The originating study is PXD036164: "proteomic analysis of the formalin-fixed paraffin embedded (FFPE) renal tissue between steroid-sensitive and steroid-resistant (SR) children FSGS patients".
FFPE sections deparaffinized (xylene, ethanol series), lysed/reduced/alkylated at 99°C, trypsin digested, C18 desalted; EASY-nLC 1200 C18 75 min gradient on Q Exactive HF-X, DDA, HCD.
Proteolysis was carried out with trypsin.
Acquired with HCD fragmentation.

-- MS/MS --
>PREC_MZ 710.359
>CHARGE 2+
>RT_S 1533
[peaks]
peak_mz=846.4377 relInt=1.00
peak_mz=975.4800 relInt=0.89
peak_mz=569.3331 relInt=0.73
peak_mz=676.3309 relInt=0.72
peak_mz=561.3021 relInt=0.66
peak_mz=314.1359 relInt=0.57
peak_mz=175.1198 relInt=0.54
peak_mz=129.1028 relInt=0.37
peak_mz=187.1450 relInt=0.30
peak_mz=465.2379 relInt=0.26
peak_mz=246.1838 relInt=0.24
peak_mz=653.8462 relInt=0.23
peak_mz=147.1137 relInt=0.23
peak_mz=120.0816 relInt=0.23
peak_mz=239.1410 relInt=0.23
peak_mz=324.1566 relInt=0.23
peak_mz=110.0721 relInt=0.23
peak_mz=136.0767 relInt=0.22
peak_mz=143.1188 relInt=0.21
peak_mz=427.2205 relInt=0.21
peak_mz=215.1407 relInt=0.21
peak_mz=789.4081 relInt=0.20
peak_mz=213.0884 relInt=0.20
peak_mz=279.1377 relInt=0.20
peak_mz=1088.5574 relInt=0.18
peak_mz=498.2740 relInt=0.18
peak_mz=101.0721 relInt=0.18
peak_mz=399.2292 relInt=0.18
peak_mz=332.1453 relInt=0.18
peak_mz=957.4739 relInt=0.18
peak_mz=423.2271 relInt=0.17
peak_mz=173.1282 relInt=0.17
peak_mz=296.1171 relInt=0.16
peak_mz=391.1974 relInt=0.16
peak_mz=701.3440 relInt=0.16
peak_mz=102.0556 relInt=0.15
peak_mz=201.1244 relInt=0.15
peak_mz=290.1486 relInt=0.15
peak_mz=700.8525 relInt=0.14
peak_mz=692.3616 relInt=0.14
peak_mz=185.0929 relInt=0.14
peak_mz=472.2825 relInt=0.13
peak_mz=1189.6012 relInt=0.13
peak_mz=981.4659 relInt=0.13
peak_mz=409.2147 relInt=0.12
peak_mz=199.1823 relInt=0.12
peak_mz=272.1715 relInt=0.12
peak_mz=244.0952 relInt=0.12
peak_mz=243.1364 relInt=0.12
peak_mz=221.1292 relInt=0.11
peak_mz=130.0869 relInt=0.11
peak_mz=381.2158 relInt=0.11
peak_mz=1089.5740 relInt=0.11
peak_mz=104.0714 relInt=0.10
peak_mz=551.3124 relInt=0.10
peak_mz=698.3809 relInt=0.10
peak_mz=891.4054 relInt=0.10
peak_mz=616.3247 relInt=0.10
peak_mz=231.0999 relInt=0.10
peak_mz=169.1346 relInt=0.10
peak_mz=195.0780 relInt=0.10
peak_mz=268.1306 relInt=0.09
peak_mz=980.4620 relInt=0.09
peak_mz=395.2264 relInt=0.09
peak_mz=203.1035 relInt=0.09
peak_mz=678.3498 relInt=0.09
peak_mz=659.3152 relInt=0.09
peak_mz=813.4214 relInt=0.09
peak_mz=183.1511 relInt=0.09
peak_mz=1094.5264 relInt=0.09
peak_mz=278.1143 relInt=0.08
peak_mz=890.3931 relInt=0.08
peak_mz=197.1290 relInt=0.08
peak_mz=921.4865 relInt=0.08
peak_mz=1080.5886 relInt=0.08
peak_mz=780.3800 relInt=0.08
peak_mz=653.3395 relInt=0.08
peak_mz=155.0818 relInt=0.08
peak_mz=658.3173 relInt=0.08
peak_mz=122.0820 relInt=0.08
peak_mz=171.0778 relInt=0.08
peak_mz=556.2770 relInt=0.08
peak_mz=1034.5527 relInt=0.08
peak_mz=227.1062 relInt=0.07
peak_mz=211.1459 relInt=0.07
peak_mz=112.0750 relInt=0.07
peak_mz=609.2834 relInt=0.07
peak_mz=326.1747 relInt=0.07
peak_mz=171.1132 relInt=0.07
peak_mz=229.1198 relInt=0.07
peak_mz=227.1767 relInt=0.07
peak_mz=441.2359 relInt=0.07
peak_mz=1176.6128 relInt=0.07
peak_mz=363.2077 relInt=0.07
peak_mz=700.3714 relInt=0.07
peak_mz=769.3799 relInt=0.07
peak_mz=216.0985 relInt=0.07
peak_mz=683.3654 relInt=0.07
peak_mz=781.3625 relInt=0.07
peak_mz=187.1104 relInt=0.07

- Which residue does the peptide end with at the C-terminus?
  Arginine (R).

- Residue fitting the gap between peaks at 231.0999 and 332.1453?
  The gap equals 101.0454 and corresponds to threonine (T), which has a residue mass of 101.0477.

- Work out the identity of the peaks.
  175.1198 = y1 +R; 391.1974 = y3 +SE; 561.3021 = y5 +GL; 676.3309 = y6 +D; 789.4081 = y7 +L; 846.4377 = y8 +G; 975.4800 = y9 +Q(+0.98); 1088.5574 = y10 +I; 1189.6012 = y11 +T; 231.0999 = b2 +ET; 332.1453 = b3 +T; 658.3173 = y6-H2O; 659.3152 = y6-NH3; 957.4739 = y9-H2O; 213.0884 = b2-H2O; 314.1359 = b3-H2O; 427.2205 = b4-H2O; 102.0556 = a1; 203.1035 = a2; 701.3440 = precursor-H2O^2; 399.2292 = internal LDGL

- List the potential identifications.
  ETTIQ(+0.98)GLDGLSER
Match confidence: very high
Other possibilities: none

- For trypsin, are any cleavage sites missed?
  None were missed.

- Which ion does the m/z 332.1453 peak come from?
  Peak at m/z 332.1453, assigned b3: the first 3 residues (ETT), charge 1+.

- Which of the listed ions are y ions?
  y1, y3, y5, y6, y7, y8, y9, y10 and y11.